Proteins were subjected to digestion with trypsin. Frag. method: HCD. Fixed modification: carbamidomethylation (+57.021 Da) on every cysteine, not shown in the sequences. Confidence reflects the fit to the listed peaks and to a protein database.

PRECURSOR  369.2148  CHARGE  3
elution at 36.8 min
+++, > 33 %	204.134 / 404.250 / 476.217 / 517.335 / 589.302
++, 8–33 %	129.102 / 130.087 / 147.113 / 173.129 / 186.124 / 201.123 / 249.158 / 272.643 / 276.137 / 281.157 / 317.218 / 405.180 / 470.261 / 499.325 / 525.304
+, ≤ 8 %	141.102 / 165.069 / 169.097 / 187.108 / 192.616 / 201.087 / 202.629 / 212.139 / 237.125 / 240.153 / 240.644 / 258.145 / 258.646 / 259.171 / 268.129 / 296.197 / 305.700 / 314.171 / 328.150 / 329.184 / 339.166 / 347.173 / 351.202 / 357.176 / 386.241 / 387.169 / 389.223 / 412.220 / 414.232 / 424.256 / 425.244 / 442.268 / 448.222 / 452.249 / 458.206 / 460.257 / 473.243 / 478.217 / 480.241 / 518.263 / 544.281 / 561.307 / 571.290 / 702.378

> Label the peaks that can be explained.
147.113 y1; 204.134 y2; 317.218 y3; 404.250 y4; 202.629 y4^2+; 517.335 y5; 259.171 y5^2+; 276.137 b2; 405.180 b3; 476.217 b4; 589.302 b5; 129.102 y1-H2O; 130.087 y1-NH3; 186.124 y2-H2O; 187.108 y2-NH3; 386.241 y4-H2O; 499.325 y5-H2O; 212.139 b2-CH4SO; 387.169 b3-H2O; 412.220 b4-CH4SO; 458.206 b4-H2O; 525.304 b5-CH4SO; 571.290 b5-H2O; 448.222 a4; 561.307 a5; 173.129 int LS-CO; 201.087 int EA; 201.123 int LS; 258.145 int KE; 314.171 int EAL; 329.184 int KEA; 442.268 int KEAL

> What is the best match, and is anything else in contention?
M[Oxidation]KEALLSIGK
Match probability: 99%

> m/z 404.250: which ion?
m/z 404.250, ion y4, the last 4 residues (SIGK), charge 1+.